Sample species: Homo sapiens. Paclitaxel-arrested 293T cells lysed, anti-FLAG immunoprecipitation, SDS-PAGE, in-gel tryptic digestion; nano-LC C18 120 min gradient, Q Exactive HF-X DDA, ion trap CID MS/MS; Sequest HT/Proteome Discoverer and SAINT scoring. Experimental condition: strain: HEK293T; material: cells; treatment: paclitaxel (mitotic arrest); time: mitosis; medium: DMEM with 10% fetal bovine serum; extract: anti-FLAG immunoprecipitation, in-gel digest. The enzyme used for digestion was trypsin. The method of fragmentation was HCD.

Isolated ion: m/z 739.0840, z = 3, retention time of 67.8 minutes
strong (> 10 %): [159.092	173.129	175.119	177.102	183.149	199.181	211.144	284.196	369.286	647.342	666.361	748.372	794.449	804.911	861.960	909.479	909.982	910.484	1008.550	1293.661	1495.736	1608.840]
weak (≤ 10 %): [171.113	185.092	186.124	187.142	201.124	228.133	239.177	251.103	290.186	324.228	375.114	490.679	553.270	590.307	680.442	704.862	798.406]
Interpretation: LGLIPLISDD(cam)IVDKLQYSR
Match probability: 0.70
Not ruled out: none found
Observed mass: 2214.230 Da
Ions assigned:
171.11 b2
173.13 IS-CO internal
175.12 y1
183.15 IP-CO internal
201.12 IS internal
211.14 IP internal
251.10 YS internal
284.20 b3
324.23 LIP internal
375.11 SDD(cam) internal
553.27 y4
647.34 y10(2+)
666.36 y5
704.86 y11(2+)
748.37 y12(2+)
794.45 y6
804.91 y13(2+)
909.48 y7
909.98 y15(2+)
910.48 y15(2+) M+1
1008.55 y8
1293.66 y10
1495.74 y12
1608.84 y13